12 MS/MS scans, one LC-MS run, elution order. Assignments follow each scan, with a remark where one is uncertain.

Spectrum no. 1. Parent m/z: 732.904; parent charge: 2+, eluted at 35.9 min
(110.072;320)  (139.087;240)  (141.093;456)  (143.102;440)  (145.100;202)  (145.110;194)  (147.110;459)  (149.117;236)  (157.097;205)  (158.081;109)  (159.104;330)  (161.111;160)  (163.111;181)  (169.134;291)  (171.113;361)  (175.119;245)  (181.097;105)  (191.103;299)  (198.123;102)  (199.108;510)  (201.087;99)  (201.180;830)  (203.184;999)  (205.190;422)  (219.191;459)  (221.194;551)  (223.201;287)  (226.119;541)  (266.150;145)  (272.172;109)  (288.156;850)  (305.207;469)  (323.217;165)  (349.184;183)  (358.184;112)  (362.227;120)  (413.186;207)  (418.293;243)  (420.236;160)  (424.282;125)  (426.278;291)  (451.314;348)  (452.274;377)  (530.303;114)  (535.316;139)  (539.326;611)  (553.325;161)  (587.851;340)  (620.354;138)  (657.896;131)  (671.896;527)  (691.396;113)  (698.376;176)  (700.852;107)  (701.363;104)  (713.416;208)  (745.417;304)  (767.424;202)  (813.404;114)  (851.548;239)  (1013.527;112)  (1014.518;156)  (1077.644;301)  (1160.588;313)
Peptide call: [iTRAQ8plex]-FTVDC[Carbamidomethyl]SK[iTRAQ8plex] - likely
Neutral mass: 1463.793 Da
Interpreted peaks:
424.28 → a1
451.31 → y1
452.27 → b1
535.32 → b2-H2O
553.33 → b2
698.38 → y3
767.42 → b4
813.40 → y4
1013.53 → y6

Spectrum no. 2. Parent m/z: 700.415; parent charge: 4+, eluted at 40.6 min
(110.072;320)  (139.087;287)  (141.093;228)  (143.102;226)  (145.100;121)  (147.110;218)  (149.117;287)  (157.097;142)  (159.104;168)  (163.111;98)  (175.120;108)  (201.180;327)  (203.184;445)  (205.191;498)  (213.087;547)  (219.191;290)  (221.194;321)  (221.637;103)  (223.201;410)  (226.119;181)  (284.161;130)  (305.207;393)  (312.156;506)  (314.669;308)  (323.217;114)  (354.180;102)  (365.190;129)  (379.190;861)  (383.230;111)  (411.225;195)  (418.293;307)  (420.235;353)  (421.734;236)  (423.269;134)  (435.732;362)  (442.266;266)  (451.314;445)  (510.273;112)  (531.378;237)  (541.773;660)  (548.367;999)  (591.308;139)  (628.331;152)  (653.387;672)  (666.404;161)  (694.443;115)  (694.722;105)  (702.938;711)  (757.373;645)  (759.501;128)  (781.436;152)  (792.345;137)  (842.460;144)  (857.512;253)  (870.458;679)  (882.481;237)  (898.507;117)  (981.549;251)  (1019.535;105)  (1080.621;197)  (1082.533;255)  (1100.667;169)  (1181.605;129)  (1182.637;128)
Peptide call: [iTRAQ8plex]-HGEEIPDVVLPQQAK[iTRAQ8plex]PK[iTRAQ8plex] as its M+1 isotope - near certain
Neutral mass: 2797.631 Da (M+1 peak)
Interpreted peaks:
110.07 → H immonium
221.64 → b1++
312.16 → int. PDV
314.67 → b3++
379.19 → b4++
435.73 → b5++
442.27 → b1
451.31 → y1
541.77 → b7++
548.37 → y2
591.31 → b8++
628.33 → b3
702.94 → y7++
757.37 → b4
842.46 → a5
857.51 → int. PQQAK[iTRAQ8plex]
870.46 → b5
1082.53 → b7
1181.61 → b8

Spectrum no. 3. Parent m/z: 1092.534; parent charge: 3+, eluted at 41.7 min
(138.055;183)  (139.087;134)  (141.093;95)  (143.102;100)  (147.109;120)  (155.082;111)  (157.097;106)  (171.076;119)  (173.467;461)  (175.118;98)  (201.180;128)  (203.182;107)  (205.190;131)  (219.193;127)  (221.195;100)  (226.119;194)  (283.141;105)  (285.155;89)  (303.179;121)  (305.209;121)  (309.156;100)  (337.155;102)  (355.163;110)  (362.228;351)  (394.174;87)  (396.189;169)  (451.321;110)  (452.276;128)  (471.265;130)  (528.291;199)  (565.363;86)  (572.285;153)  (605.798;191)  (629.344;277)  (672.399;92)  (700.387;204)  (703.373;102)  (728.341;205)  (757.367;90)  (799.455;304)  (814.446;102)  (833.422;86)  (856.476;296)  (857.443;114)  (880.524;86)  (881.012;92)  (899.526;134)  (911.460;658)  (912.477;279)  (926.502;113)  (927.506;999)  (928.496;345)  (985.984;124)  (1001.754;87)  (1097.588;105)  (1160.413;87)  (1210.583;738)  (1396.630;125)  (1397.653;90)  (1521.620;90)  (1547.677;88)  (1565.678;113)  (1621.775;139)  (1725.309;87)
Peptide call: [iTRAQ8plex]-GPP[Oxidation]GAVGAP[Oxidation]GPQGFQGPAGEP[Oxidation]GEPGQTGPAGAR - long shot
Neutral mass: 3274.580 Da
Interpreted peaks:
155.08 → int. GP
157.10 → int. VG
171.08 → int. P[Oxidation]G
175.12 → y1
226.12 → int. PQ
285.16 → int. GAVG
303.18 → y3
305.21 → intact tag
362.23 → b1
471.27 → y5
528.29 → y6
605.80 → y13++
629.34 → b4
700.39 → b5
799.46 → b6
856.48 → b7
911.46 → y10
927.51 → b8
1097.59 → b10
1210.58 → y13
1396.63 → y15
1547.68 → y17-NH3
1621.78 → y18

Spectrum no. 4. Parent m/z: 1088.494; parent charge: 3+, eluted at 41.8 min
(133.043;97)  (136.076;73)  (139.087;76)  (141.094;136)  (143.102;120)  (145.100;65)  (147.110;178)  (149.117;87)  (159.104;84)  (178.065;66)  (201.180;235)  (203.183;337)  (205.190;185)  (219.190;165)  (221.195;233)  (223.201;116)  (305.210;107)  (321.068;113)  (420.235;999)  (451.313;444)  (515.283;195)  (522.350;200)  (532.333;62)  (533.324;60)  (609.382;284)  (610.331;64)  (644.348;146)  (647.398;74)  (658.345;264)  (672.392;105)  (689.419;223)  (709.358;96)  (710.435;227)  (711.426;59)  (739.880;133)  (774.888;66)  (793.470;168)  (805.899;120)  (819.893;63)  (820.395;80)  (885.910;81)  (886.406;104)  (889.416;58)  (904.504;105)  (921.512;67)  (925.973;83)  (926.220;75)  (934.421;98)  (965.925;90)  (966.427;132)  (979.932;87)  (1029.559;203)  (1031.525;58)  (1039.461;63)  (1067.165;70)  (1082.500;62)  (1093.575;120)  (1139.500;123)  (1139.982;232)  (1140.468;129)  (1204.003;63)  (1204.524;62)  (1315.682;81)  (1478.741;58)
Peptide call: [iTRAQ8plex]-DLRPQDTGQYC[Carbamidomethyl]C[Carbamidomethyl]C[Carbamidomethyl]FGDQM[Oxidation]TSAK[iTRAQ8plex] as its M+1 isotope - likely / [iTRAQ8plex]-DLRPQDTGQYC[Carbamidomethyl]C[Carbamidomethyl]C[Carbamidomethyl]FGDQ[Deamidated]M[Oxidation]TSAK[iTRAQ8plex] - long shot
Neutral mass: 3262.460 Da (M+1 peak)
Interpreted peaks for the first candidate:
133.04 → C(cam) immonium
136.08 → Y immonium
305.21 → intact tag
321.07 → int. C[Carbamidomethyl]C[Carbamidomethyl]
420.24 → b1
451.31 → y1
515.28 → b6++
522.35 → y2
533.32 → b2
609.38 → y3
658.35 → b9++
672.39 → b3-NH3
689.42 → b3
710.44 → y4
739.88 → b10++
793.47 → y5-CH4SO
819.89 → b11++
820.40 → b11++ isotope
979.93 → b13++
1029.56 → b6
1082.50 → p-NH3+++
1093.58 → y8-CH4SO
1139.50 → b16++
1315.68 → b9
1478.74 → b10

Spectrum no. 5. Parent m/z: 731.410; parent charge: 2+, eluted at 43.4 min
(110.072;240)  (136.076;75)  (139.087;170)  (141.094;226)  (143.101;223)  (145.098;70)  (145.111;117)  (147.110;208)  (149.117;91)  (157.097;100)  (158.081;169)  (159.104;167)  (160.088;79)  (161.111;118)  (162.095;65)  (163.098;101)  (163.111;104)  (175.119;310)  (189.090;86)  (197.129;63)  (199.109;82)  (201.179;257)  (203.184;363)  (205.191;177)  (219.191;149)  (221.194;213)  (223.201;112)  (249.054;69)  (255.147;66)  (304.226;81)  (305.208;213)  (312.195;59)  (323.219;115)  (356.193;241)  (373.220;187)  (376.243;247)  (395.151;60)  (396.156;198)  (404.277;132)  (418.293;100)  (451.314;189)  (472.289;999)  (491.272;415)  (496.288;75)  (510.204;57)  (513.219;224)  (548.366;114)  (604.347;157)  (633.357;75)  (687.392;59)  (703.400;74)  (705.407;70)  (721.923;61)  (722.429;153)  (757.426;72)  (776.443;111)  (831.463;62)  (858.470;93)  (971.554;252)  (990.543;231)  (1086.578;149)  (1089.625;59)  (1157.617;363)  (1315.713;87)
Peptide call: [iTRAQ8plex]-ADLTAVDVPTR - near certain
Neutral mass: 1460.805 Da
Interpreted peaks:
175.12 → y1
356.19 → y3-NH3
373.22 → y3
472.29 → y4
491.27 → b2
687.39 → b4-H2O
705.41 → b4
757.43 → y7
776.44 → b5
858.47 → y8
971.55 → y9
990.54 → b7
1086.58 → y10
1089.63 → b8

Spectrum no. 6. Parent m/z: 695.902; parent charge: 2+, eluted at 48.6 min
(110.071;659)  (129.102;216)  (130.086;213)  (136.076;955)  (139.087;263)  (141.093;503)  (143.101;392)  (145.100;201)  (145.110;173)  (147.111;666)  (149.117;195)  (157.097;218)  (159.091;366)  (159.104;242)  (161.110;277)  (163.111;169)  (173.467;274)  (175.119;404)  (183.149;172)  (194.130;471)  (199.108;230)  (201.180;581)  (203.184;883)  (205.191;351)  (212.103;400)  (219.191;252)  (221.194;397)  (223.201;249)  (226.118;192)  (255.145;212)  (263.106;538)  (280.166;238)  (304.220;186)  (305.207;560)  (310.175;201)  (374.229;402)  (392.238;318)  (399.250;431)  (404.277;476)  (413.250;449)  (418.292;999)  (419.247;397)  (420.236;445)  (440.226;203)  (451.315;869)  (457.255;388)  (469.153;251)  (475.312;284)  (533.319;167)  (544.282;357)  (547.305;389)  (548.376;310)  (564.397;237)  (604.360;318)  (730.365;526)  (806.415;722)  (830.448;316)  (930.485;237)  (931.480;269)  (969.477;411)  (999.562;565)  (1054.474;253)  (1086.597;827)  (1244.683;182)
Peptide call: [iTRAQ8plex]-SPLSSPVFPR - long shot
Neutral mass: 1389.789 Da
Interpreted peaks:
175.12 → y1
255.15 → y2-NH3
392.24 → b1
419.25 → y3
999.56 → y9

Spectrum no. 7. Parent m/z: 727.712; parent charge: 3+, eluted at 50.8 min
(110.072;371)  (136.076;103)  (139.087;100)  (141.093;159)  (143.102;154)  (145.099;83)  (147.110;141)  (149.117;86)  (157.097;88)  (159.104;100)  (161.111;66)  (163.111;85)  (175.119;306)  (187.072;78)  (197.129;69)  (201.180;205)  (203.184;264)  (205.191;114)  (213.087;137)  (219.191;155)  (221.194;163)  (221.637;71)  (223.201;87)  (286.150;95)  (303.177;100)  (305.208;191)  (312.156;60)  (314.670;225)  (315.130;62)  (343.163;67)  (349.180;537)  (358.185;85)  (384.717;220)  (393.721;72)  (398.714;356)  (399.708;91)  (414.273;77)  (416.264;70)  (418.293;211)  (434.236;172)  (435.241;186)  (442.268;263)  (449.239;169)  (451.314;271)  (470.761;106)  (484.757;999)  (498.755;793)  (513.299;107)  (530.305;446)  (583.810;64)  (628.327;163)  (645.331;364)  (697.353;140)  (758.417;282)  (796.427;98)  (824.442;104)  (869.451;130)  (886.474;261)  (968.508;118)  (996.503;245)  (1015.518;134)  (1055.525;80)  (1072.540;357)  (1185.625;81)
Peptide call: [iTRAQ8plex]-HADS[Dehydrated]VAELGEQIDNLQR - very likely
Neutral mass: 2180.114 Da
Interpreted peaks:
110.07 → H immonium
175.12 → y1
187.07 → int. AD
221.64 → b1++
286.15 → y2-NH3
303.18 → y2
314.67 → b3++
315.13 → int. GEQ
343.16 → int. IDN
349.18 → b4++
398.71 → b5++
414.27 → a1
416.26 → y3
434.24 → b6++
442.27 → b1
498.76 → b7++
513.30 → b2
530.31 → y4
583.81 → b9++
628.33 → b3
645.33 → y5
697.35 → b4
758.42 → y6
796.43 → b5
869.45 → y7-NH3
886.47 → y7
968.51 → a7
996.50 → b7
1015.52 → y8
1055.53 → y9-NH3
1072.54 → y9
1185.63 → y10

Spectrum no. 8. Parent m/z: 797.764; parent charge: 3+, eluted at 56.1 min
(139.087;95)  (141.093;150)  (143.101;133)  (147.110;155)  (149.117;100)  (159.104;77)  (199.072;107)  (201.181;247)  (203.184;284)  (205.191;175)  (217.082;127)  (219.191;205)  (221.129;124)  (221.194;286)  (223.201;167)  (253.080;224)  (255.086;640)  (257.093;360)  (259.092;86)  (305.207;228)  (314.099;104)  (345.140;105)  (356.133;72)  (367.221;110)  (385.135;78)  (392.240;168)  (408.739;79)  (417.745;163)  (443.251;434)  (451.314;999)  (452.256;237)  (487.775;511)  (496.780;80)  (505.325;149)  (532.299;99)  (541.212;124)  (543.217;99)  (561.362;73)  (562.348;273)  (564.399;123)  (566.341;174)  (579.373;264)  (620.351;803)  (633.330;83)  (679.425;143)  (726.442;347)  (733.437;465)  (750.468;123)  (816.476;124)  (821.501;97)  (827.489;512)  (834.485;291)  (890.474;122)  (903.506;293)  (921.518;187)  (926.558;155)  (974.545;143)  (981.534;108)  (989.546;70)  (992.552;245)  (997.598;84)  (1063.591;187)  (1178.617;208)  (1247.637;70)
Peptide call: [iTRAQ8plex]-SIDITSAADSEAVTFQK[iTRAQ8plex] - near certain
Neutral mass: 2390.270 Da
Interpreted peaks:
199.07 → int. SE-H2O
217.08 → int. SE
345.14 → int. SAAD
392.24 → b1
443.25 → int. IDIT
451.31 → y1
505.33 → b2
561.36 → y2-H2O
562.35 → y2-NH3
579.37 → y2
620.35 → b3
726.44 → y3
733.44 → b4
816.48 → b5-H2O
827.49 → y4
834.49 → b5
903.51 → b6-H2O
921.52 → b6
926.56 → y5
974.55 → b7-H2O
992.55 → b7
997.60 → y6
1063.59 → b8
1178.62 → b9
1247.64 → b10-H2O

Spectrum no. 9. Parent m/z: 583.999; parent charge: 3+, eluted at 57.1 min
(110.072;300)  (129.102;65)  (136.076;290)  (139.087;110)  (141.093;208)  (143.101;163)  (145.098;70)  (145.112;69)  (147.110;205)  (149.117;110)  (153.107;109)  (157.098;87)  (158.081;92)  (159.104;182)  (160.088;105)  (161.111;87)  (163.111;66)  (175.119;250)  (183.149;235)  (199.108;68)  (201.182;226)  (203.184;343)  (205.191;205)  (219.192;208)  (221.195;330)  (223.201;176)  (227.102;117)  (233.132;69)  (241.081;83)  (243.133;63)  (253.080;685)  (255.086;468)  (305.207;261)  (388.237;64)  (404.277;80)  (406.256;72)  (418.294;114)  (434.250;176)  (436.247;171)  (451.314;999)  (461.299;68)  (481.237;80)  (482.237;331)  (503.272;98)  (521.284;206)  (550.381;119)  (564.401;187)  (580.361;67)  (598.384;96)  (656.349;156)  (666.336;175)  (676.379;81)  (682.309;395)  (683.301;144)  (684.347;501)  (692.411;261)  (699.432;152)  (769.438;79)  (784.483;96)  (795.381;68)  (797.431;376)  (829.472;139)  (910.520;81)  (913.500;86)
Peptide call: [iTRAQ8plex]-ESYIIEM[Oxidation]LK[iTRAQ8plex] - near certain
Neutral mass: 1748.975 Da
Interpreted peaks:
136.08 → Y immonium
406.26 → a1
434.25 → b1
451.31 → y1
503.27 → b2-H2O
521.28 → b2
564.40 → y2
656.35 → a3
666.34 → b3-H2O
684.35 → b3
769.44 → a4
797.43 → b4
910.52 → b5

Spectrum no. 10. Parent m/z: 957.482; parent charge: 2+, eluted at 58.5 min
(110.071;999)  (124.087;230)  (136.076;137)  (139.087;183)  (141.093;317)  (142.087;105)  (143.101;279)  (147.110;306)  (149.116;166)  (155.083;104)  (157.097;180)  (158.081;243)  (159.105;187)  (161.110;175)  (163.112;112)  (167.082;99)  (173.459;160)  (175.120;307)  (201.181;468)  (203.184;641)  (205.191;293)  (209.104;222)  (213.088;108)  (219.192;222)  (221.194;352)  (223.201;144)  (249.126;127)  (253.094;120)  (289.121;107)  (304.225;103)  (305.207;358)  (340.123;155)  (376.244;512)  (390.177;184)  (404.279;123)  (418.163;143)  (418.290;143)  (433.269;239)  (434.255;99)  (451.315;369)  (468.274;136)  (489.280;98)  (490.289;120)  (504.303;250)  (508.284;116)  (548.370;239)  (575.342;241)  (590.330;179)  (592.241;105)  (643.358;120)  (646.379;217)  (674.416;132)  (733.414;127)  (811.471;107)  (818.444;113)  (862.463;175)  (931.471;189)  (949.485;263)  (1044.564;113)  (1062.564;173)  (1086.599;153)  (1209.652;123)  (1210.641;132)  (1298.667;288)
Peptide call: [iTRAQ8plex]-AGAAASESLFISN[Deamidated]HAY - very likely / [iTRAQ8plex]-AGAAASESLFISNHAY as its M+1 isotope - long shot
Neutral mass: 1912.949 Da
Interpreted peaks for the first candidate:
110.07 → H immonium
136.08 → Y immonium
340.12 → int. SN[Deamidated]H
376.24 → b1
390.18 → y3
433.27 → b2
504.30 → b3
575.34 → b4
592.24 → y5
646.38 → b5
733.41 → b6
862.46 → b7
931.47 → b8-H2O
949.49 → b8
1044.56 → b9-H2O
1062.56 → b9
1209.65 → b10

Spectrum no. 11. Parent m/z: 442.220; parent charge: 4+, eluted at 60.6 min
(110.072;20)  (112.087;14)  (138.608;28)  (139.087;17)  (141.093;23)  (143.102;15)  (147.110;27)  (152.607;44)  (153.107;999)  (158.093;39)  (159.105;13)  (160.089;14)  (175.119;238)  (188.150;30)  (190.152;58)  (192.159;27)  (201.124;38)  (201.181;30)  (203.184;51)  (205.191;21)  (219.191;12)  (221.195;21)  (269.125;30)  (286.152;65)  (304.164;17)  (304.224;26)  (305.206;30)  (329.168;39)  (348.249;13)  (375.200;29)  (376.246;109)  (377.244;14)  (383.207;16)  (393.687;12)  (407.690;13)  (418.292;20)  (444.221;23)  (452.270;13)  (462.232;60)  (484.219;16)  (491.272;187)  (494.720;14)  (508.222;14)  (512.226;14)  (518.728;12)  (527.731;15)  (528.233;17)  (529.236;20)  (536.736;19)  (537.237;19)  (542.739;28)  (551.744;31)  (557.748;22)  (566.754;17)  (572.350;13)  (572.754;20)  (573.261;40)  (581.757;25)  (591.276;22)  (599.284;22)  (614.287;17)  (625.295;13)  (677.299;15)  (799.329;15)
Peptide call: [iTRAQ8plex]-ADISSFVIESAER with a potassium ion in place of a proton (+37.956 Da) (unlocalised) - very likely
Neutral mass: 1764.851 Da
Interpreted peaks:
112.09 → R-NH3 immonium
158.09 → y1-NH3
175.12 → y1
286.15 → y2-H2O
304.16 → y2
348.25 → a1
375.20 → y3
376.25 → b1
444.22 → y4-H2O
462.23 → y4
491.27 → b2
494.72 → y8++
529.24 → y9-H2O++
572.75 → y10-H2O++
581.76 → y10++

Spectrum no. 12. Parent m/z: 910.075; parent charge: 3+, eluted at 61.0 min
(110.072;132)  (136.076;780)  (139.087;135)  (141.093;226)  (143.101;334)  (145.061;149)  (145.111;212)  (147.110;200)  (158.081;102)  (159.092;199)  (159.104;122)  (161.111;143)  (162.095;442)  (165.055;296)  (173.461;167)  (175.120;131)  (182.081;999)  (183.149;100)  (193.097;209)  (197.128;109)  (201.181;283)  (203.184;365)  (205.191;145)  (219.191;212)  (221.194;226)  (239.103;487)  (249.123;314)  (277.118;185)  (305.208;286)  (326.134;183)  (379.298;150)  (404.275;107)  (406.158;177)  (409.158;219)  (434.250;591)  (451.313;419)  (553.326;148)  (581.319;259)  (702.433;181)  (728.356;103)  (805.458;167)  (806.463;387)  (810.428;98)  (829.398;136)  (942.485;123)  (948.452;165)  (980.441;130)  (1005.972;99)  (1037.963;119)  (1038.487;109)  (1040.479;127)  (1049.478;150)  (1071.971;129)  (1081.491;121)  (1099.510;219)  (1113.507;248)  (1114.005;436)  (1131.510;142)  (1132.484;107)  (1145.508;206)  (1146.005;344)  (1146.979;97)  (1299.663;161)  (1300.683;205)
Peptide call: [iTRAQ8plex]-EFM[Oxidation]TLC[Carbamidomethyl]WSRPESDGGSEISGY - near certain
Neutral mass: 2727.203 Da
Interpreted peaks:
136.08 → Y immonium
159.09 → W immonium
182.08 → y1
239.10 → y2
305.21 → intact tag
326.13 → y3
434.25 → b1
553.33 → a2
581.32 → b2
728.36 → b3
829.40 → b4
942.49 → b5
980.44 → b13++
1071.97 → b16-H2O++
1145.51 → b17++
1146.01 → b17++ isotope

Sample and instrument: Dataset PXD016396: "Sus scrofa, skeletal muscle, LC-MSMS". The biological material was derived from Sus scrofa domesticus. Weaned piglets were fed a control diet (1.31% lysine), a lysine-deficient diet (0.83%), or a lysine-deficient diet followed by rescue with the control level, to test whether satellite cells and the mTORC1 pathway mediate lysine-driven muscle growth. Longissimus dorsi muscle from day 28 was analysed by 8-plex iTRAQ proteomics, with the three diet groups multiplexed in each run. The sample: run type: fraction series; strain: Duroc x Landrace x Large White crossbred; material: longissimus dorsi skeletal muscle; multiplexed diets: control (1.31% lysine), lysine deficiency (0.83% lysine), lysine rescue, pooled reference; fraction: 12. Proteins were cut into peptides with trypsin. The instrument was Orbitrap Fusion, and the fragmentation method was HCD.